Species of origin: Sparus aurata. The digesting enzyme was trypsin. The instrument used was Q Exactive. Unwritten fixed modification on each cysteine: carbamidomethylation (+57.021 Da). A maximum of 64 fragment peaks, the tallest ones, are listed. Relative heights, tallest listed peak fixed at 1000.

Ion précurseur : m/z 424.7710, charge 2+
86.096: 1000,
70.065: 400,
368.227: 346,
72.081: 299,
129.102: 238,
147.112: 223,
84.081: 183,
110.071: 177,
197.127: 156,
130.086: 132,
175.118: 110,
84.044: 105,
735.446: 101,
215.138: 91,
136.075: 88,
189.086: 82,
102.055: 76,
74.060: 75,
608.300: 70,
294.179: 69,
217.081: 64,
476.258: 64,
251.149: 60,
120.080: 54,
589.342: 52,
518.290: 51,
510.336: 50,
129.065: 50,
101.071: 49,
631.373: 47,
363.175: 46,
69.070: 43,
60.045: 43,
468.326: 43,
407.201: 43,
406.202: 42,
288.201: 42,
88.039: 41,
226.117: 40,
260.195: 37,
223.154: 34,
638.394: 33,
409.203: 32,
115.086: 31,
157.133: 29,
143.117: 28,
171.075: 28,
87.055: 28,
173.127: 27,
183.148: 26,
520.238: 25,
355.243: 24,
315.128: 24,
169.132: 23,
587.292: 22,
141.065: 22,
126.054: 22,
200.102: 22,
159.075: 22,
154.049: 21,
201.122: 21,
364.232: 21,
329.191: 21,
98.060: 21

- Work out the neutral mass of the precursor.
  847.527 Da, where the mass equals 2 times (m/z − 1.00728).

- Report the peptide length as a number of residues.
  A total of 7 residues.

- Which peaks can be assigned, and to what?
    70.065 imm P
  84.044 imm Q-NH3
  84.081 imm K-NH3
  86.096 imm L/I
  101.071 imm Q
  110.071 imm H
  129.102 y1-H2O+
  130.086 y1-NH3+
  147.112 y1+
  183.148 a2+
  223.154 internal HL-CO
  226.117 internal PQ
  251.149 internal HL
  260.195 y2+
  363.175 internal PQH
  364.232 internal HLL
  368.227 y6++
  476.258 b4+
  510.336 y4+
  589.342 b5+
  638.394 y5+
  735.446 y6+

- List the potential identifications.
  #1 IPQHLLK (0.99)

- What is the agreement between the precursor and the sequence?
  Error -0.6 ppm vs. calculated m/z 424.7713.

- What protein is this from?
  E3 ubiquitin-protein ligase (SMURF2, A0A671TZC0), residues 631 to 637 (shared; other genes: 2).